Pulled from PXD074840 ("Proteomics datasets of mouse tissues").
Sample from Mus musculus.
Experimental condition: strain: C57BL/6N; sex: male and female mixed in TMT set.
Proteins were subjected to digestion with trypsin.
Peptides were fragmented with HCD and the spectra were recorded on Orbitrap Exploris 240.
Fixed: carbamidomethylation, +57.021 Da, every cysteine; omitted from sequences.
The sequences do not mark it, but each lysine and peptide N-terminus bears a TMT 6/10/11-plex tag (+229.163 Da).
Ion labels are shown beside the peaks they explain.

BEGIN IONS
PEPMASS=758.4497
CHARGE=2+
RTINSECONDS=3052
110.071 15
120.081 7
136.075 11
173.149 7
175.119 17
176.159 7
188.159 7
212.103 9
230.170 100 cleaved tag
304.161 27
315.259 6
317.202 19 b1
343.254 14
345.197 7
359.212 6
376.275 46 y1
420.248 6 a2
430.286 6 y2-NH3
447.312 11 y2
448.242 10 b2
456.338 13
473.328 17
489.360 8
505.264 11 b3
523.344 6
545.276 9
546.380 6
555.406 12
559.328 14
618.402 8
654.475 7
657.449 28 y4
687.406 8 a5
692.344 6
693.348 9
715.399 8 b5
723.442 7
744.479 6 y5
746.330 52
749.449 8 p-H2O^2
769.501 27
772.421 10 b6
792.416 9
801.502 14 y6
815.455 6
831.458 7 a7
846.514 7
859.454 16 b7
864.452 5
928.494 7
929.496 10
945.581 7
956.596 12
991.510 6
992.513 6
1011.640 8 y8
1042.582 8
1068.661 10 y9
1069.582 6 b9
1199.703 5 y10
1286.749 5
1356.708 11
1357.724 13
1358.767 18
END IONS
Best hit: SMGPLGSPLAK [very strong, 99%]
Elemental formula: C62[13C]8H120N14[15N]2O18S | Calculated mass: 1514.8896 Da | Share of listed intensity explained: 42% | Neutral mass: 1514.885 Da | Cleavage: one end was not made by the enzyme